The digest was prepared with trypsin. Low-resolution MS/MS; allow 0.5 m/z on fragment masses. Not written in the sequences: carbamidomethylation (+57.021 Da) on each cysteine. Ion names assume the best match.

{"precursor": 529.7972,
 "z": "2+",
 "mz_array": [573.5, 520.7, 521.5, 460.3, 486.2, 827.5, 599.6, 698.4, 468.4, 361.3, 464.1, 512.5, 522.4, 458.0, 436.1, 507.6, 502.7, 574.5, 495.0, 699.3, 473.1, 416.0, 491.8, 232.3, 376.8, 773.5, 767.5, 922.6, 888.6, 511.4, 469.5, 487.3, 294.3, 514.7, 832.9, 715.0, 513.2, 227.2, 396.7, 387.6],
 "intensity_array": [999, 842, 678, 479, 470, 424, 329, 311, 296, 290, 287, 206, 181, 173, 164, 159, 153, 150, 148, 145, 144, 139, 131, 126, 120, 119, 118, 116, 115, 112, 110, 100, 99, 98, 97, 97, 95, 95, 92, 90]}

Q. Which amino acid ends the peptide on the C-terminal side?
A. The residue is arginine (R).

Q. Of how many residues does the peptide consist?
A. 10 residues in total.

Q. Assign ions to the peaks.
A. [(232.3, "y2"), (361.3, "y3"), (460.3, "y4"), (573.5, "y5"), (773.5, "y7"), (888.6, "y8"), (486.2, "b5"), (599.6, "b6"), (698.4, "b7"), (827.5, "b8"), (468.4, "b5-H2O"), (520.7, "precursor-H2O(2+)"), (469.5, "b5-H2O iso1"), (487.3, "b5 iso1"), (574.5, "y5 iso1"), (699.3, "b7 iso1")]

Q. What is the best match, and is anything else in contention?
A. AVDTVLVEGR [99%]

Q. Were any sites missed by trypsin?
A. Zero.

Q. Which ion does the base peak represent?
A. m/z 573.5 represents y5, namely the last 5 residues (LVEGR), charge 1+.